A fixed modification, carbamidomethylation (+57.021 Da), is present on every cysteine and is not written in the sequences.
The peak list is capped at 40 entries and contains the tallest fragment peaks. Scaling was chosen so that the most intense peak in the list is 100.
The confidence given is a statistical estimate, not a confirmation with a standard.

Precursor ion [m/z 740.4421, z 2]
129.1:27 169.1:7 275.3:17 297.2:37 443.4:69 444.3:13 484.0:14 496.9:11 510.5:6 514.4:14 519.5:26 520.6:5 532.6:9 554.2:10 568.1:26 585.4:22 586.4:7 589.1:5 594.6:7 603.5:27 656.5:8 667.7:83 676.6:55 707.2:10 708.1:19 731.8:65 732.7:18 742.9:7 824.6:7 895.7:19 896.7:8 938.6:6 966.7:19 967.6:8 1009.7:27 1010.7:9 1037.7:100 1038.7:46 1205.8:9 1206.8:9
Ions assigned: 129.1 = a(1) or y(1)-H2O; 275.3 = y(2); 443.4 = y(4); 444.3 = y(4) M+1; 484.0 = b(11)^2; 510.5 = b(12)-H2O^2; 514.4 = y(5); 519.5 = b(12)^2; 568.1 = b(13)^2; 585.4 = b(6) or y(6); 594.6 = b(14)-H2O^2; 603.5 = b(14)^2; 656.5 = y(7); 667.7 = b(15)^2; 731.8 = parent-H2O^2; 824.6 = b(9); 895.7 = y(10); 896.7 = y(10) M+1; 938.6 = a(11); 966.7 = b(11); 967.6 = b(11) M+1; 1009.7 = a(12); 1037.7 = b(12); 1038.7 = b(12) M+1; 1205.8 = b(14); 1206.8 = b(14) M+1
Call: RAASAKPAAAAAPAKK [very high, 99%]
Modifications: none; Chemical formula: C64H114N22O18; Calculated mass: 1478.8681 Da; Error: +1.0 ppm; Source protein: Histone H1 (TGME49_315570, A0A125YI75); Position in protein: 40-55; Species: Toxoplasma gondii; Neutral mass: 1478.870 Da; Order not shown by the fragments: R1-K6, P7-A9

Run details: The biological material was derived from Toxoplasma gondii. Proteolysis: trypsin. Tandem mass spectra were obtained on Orbitrap Eclipse. Fragments were measured at unit resolution, so match them within 0.5 m/z.